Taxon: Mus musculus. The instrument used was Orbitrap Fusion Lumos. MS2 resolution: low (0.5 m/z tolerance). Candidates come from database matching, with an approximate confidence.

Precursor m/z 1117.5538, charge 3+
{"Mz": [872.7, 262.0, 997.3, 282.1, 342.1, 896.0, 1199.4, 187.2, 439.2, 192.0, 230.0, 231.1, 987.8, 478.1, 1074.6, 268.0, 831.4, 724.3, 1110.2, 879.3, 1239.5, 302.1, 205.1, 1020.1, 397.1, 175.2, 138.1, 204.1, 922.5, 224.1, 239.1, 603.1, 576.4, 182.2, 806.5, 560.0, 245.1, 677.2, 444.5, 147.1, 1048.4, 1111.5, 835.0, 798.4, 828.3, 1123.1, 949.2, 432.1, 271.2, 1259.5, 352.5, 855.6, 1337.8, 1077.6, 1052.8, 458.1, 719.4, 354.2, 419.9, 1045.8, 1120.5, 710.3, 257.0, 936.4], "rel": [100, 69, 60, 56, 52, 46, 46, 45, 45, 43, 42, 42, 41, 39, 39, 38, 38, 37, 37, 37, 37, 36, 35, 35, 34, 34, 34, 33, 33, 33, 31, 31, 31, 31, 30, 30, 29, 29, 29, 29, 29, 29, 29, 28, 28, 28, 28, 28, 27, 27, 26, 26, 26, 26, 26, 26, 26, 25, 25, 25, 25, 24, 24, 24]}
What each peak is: nothing assigned
Sequence: no confident match
Neutral mass: 3349.640 Da